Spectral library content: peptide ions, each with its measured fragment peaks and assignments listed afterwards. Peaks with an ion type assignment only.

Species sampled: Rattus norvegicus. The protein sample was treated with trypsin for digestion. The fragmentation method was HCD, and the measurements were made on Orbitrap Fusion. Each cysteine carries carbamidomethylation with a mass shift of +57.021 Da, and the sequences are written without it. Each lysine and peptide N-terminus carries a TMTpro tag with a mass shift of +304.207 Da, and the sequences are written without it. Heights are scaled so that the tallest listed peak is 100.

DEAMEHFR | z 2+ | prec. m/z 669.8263
120.081 (I=9) imm(F);
158.092 (I=7) y1-17;
175.119 (I=52) y1;
249.098 (I=10) int EH-18;
257.139 (I=10) int HF-28;
267.109 (I=9) int EH;
285.134 (I=24) int HF;
305.161 (I=8) y2-17;
305.214 (I=14) whole tag;
322.187 (I=10) y2;
398.149 (I=5) int MEH;
420.241 (I=100) b1;
442.219 (I=19) y3-17;
459.246 (I=65) y3;
509.236 (I=5) b6(2+);
549.283 (I=9) b2;
620.321 (I=22) b3;
719.329 (I=7) y5;
723.367 (I=8) a4;
751.362 (I=23) b4;
790.365 (I=26) y6;
852.408 (I=7) a5;
880.404 (I=40) b5;
901.397 (I=9) y7-18;
919.409 (I=65) y7
Probability correct: 0.99

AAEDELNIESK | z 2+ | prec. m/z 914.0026
228.134 (I=6) int LN;
245.077 (I=6) int ED;
305.214 (I=54) whole tag;
348.256 (I=42) a1;
374.120 (I=4) int EDE;
376.251 (I=99) b1;
419.293 (I=11) a2;
445.157 (I=4) int AEDE;
447.288 (I=48) b2;
451.320 (I=46) y1;
538.352 (I=84) y2;
548.337 (I=11) a3;
576.331 (I=42) b3;
649.384 (I=16) y3-18;
667.395 (I=46) y3;
673.346 (I=4) b4-18;
691.358 (I=100) b4;
780.479 (I=25) y4;
792.405 (I=14) a5;
820.400 (I=79) b5;
894.520 (I=26) y5;
905.488 (I=11) p-17(2+);
933.485 (I=38) b6;
1007.604 (I=14) y6;
1019.531 (I=13) a7;
1029.515 (I=5) b7-18;
1047.527 (I=80) b7;
1132.620 (I=5) a8;
1136.647 (I=10) y7;
1160.610 (I=22) b8;
1289.651 (I=12) b9;
1376.676 (I=5) b10
Probability correct: 0.99

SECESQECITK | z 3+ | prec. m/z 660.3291
305.214 (I=31) whole tag;
392.246 (I=14) b1;
451.320 (I=70) y1;
503.279 (I=8) b2-18;
521.289 (I=37) b2;
552.367 (I=100) y2;
653.323 (I=9) a3;
665.452 (I=19) y3;
681.320 (I=25) b3;
782.367 (I=6) a4;
810.363 (I=44) b4;
825.479 (I=7) y4;
879.383 (I=6) b5-18;
897.397 (I=15) b5;
954.525 (I=5) y5;
1025.448 (I=5) b6
Probability correct: 0.99

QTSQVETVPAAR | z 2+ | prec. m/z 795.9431
141.102 (I=15) int PA-28;
157.108 (I=6) y1-18;
158.092 (I=17) y1-17;
169.097 (I=16) int PA;
175.119 (I=68) y1;
229.129 (I=17) y2-17;
240.134 (I=19) int PAA;
246.156 (I=10) y2;
305.214 (I=24) whole tag;
317.193 (I=6) y3;
397.219 (I=55) y4-17;
405.277 (I=25) a1;
414.246 (I=100) y4;
416.213 (I=7) int TSQV;
433.273 (I=74) b1;
513.314 (I=24) y5;
534.320 (I=24) b2;
614.361 (I=70) y6;
621.352 (I=12) b3;
725.394 (I=6) y7-18;
731.399 (I=14) b4-18;
743.404 (I=16) y7;
749.412 (I=46) b4;
842.472 (I=15) y8;
848.477 (I=19) b5;
970.529 (I=8) y9;
977.524 (I=25) b6;
1057.564 (I=28) y10;
1060.556 (I=15) b7-18;
1078.565 (I=18) b7;
1158.611 (I=30) y11
Probability correct: 0.99

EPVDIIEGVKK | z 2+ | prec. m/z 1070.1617
305.214 (I=24) whole tag;
312.155 (I=13) int PVD;
406.262 (I=31) a1;
425.239 (I=6) int PVDI;
434.257 (I=100) b1;
451.320 (I=38) y1;
531.308 (I=4) b2;
602.383 (I=5) a3;
630.378 (I=11) b3;
641.419 (I=3) y6(2+);
697.967 (I=4) y7(2+);
745.405 (I=42) b4;
853.537 (I=3) y10(2+);
858.487 (I=11) b5;
883.624 (I=26) y2;
971.573 (I=6) b6;
1039.711 (I=26) y4;
1100.613 (I=6) b7;
1150.739 (I=9) y5-18;
1157.632 (I=5) b8;
1168.749 (I=11) y5;
1256.696 (I=3) b9;
1281.836 (I=8) y6;
1394.921 (I=7) y7;
1706.064 (I=9) y10
Probability correct: 0.99

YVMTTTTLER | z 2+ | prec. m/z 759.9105
136.076 (I=11) imm(Y);
158.092 (I=19) y1-17;
175.119 (I=100) y1;
287.135 (I=9) y2-17;
305.214 (I=50) whole tag;
400.220 (I=10) y3-17;
440.282 (I=42) a1;
468.277 (I=56) b1;
518.294 (I=11) y4;
539.351 (I=9) a2;
567.346 (I=53) b2;
698.386 (I=33) b3;
781.423 (I=7) b4-18;
799.434 (I=15) b4;
821.436 (I=15) y7;
900.481 (I=8) b5;
952.476 (I=19) y8;
1051.546 (I=25) y9
Probability correct: 0.99